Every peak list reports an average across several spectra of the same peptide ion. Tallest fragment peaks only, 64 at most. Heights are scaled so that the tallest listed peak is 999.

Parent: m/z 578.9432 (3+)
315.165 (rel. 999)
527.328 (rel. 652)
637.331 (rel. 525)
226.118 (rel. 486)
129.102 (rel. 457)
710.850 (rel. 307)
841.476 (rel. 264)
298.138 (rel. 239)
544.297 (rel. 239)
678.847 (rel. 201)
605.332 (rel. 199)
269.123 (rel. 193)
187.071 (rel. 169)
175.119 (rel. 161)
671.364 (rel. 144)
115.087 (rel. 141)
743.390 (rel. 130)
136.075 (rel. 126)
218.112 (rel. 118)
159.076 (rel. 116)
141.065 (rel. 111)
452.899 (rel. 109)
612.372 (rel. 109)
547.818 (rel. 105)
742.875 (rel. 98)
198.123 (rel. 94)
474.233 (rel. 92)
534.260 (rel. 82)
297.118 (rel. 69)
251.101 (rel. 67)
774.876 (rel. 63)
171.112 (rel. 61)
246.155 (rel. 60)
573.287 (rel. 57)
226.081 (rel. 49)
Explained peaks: 159.08 a2 | 175.12 y1 | 187.07 b2 | 226.08 b3-H2O | 246.16 y2 | 297.12 b4-H2O | 527.33 y5 | 544.30 y10 2+ | 605.33 y12-CH4SO 2+ | 637.33 y12 2+ | 678.85 y13-CH4SO 2+ | 710.85 y13 2+ | 742.88 y15-CH4SO 2+ | 774.88 y15 2+
Candidate: ADGAM[+15.9949]DAGN[+0.9840]M[+15.9949]LKPALAR
Estimated confidence: 90%
Close rivals: -
PTMs: oxidation on M5, deamidation on N9 and oxidation on M10
Elemental formula: C70H119N21O26S2
Calculated monoisotopic mass: 1733.8077 Da
Residues whose order the peaks leave open: A1-D2, G3-A4, D6-A7, G8-K12, P13-L15

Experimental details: The sample comes from Escherichia coli. Fragmentation | HCD.